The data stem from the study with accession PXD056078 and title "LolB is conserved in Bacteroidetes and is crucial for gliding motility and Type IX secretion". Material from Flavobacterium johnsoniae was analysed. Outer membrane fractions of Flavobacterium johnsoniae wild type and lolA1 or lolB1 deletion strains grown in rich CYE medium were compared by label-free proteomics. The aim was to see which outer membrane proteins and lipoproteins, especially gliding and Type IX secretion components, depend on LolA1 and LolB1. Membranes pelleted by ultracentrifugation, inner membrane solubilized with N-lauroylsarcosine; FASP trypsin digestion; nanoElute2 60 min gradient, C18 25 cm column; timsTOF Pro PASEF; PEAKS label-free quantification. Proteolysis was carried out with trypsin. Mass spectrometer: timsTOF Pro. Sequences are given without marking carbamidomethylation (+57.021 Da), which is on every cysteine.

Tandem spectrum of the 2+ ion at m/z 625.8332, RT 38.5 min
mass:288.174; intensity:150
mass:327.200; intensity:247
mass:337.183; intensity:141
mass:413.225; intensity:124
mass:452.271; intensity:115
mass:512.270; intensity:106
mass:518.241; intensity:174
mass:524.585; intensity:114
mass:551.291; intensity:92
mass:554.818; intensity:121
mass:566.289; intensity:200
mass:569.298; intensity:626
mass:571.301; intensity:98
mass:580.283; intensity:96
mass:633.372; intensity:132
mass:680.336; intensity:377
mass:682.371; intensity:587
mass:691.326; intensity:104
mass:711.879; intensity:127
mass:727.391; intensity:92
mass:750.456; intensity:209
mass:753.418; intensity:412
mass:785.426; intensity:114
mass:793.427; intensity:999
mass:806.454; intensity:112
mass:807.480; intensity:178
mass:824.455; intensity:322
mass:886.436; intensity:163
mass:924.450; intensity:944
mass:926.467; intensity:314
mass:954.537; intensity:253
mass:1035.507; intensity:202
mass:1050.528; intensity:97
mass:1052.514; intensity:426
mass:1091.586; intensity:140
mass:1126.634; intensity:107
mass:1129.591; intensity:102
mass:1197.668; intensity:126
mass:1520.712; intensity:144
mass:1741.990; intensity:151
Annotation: 327.200 -> b(3); 518.241 -> y(8)-17^2; 566.289 -> y(4); 680.336 -> y(5); 793.427 -> y(6); 924.450 -> y(7); 1035.507 -> y(8)-17; 1052.514 -> y(8)
Top hit: VVQMLNDYLR (confidence 0.99)
Mass error: +2.4 ppm; Backbone bonds with an ion: 5 of 9; Measured neutral mass: 1249.652 Da; Order not fixed by the main ion series: D7-R10